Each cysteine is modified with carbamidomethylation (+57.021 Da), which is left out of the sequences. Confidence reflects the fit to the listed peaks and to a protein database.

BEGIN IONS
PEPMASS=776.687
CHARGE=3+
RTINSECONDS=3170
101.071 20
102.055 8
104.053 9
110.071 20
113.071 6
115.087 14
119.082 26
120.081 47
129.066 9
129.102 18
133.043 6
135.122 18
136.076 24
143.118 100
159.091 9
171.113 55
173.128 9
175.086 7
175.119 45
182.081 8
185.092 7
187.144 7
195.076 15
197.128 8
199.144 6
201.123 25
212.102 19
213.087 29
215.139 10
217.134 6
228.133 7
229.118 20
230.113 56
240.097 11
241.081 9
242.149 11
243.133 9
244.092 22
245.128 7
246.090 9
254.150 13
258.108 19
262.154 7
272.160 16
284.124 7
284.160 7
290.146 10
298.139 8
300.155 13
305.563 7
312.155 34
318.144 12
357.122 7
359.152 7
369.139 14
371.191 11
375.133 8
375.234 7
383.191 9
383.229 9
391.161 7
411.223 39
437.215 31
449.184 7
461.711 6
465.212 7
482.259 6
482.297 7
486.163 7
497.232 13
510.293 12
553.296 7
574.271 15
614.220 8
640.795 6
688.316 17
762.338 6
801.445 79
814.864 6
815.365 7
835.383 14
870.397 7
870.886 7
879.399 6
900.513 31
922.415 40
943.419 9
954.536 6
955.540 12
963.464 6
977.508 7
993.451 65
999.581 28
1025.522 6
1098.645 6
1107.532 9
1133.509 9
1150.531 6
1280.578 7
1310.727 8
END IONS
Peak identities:
175.12: y1 +R
290.15: y2 +D
437.22: y3 +F
574.27: y4 +H
688.32: y5 +N
835.38: y6 +F
922.42: y7 +S
461.71: y7^2
993.45: y8 +A
497.23: y8^2
171.11: b2 +GI
272.16: b3 +T
762.34: y12-NH3^2
254.15: b3-H2O
383.19: b4-NH3
143.12: a2
375.13: internal QMN(deam)
101.07: imm Q
102.06: imm E
104.05: imm M
110.07: imm H
120.08: imm F
Peptide call: GITQEQMN(deam)EFRASFNHFDR (tentative); else GITQ(deam)EQMNEFRASFNHFDR (doubtful); else GITQEQ(deam)MNEFRASFNHFDR (doubtful)
From protein: Alpha-actinin-2 (Actn2, Q9JI91)
Position in protein: 749-767
Taxon: Mus musculus
Precursor neutral mass: 2327.039 Da

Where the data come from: The sample was obtained from Mus musculus. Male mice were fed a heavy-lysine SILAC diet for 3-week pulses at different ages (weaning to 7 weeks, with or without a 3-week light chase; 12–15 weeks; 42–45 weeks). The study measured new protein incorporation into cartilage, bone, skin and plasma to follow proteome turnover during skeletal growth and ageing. Recorded for this sample: treatment: pulsed SILAC heavy lysine diet. Cleavage enzyme: trypsin. Peptides were fragmented with HCD.